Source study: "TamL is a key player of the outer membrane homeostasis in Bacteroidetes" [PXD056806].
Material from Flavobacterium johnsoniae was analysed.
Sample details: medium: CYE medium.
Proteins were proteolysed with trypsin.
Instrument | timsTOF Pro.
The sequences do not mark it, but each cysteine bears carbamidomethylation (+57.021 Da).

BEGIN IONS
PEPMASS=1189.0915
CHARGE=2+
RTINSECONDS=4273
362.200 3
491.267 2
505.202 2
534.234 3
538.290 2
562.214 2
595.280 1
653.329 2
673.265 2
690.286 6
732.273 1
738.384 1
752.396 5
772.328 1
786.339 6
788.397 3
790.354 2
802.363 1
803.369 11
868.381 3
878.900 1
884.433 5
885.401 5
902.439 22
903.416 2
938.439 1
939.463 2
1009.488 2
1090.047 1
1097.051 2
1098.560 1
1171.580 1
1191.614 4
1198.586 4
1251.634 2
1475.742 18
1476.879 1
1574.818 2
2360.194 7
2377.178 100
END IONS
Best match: NANDFQIVPQAGLAGEVYQTNK (probable)
Modifications: none
Calculated monoisotopic mass: 2376.1710 Da
Precursor error: -1.1 ppm
Backbone bonds with an ion: 8 of 21
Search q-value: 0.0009
Protein match: Transporter (SAMN05444388_102590, A0A1M5JLB0)
Position in protein: 238-259
Cleavage: one end was not made by the enzyme
Stretches of unproven order: N1-Q6, P9-A11, G12-L13, A14-E16, Y18-Q19, T20-K22
Assigned peaks: 362.200 is y3 | 505.202 is internal-NDFQ | 653.329 is y5 | 673.265 is b6-NH3 | 690.286 is b6 | 738.384 is y14²⁺ | 752.396 is y6 | 786.339 is b7-NH3 | 803.369 is b7 | 884.433 is b8-H2O | 885.401 is b8-NH3 | 902.439 is b8 | 1009.488 is y9 | 1198.586 is b11 | 1475.742 is y14 | 1574.818 is y15 | 2377.178 is parent